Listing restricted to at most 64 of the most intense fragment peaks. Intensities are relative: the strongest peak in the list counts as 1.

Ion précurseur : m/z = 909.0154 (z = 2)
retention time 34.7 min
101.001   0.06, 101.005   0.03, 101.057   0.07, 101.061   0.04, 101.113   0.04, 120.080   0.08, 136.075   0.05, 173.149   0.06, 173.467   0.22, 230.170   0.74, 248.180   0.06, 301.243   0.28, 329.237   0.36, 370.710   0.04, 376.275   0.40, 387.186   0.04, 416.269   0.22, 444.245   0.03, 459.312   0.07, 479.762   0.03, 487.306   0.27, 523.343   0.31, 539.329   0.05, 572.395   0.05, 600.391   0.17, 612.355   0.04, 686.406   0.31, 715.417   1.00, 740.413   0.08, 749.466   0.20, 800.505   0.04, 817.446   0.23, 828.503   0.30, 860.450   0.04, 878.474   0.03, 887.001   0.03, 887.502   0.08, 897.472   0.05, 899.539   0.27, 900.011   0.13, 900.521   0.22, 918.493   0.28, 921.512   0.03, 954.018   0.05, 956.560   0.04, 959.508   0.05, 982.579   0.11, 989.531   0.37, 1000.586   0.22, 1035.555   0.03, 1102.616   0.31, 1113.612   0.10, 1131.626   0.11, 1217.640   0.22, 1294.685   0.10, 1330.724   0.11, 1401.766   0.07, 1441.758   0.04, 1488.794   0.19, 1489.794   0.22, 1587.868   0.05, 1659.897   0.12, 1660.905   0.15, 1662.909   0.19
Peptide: [TMT6plex]-VSALDIATMYFK[TMT6plex], high
PTMs: a TMT 6/10/11-plex tag on the N-terminus and a TMT 6/10/11-plex tag on K12
Formula: C79[13C]8H139N15[15N]2O22S
Calculated mass: 1816.0210 Da
Error: -2.6 ppm
Intensity explained: 78%
Cleavages seen: 11 of 11
Protein match: Imidazole glycerol phosphate synthase hisHF (CTHT_0040360, G0S9Y8)
Position in protein: 342-353
Neutral mass: 1816.016 Da
Stretches of unproven order: none
Annotated peaks:
Imm-F	120.080
Imm-Y	136.075
whole tag	230.170
a1	301.243
b1	329.237
y1	376.275
SALD internal	387.186
b2	416.269
a3	459.312
b3	487.306
y2	523.343
a4	572.395
b4	600.391
y3	686.406
b5	715.417
a6	800.505
y4	817.446
b6	828.503
b7	899.539
p-H2O 2+	900.011
y5	918.493
b8-H2O	982.579
y6	989.531
b8	1000.586
y7	1102.616
b9-H2O	1113.612
b9	1131.626
y8	1217.640
b10	1294.685
y9	1330.724
y10	1401.766
b11	1441.758
y11	1488.794
y11 M+1	1489.794

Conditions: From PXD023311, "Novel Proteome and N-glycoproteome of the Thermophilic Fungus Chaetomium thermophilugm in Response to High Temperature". The sample comes from Thermochaetoides thermophila. Sample conditions: strain: CGMCC 3.17990; material: mycelium; medium: CCM medium; time: 3 days growth; temperature: 30, 50 and 55 °C mixed in one TMT set; fraction: 5. The proteins had been digested by trypsin. The fragmentation method was HCD, and the measurements were made on Q Exactive Plus.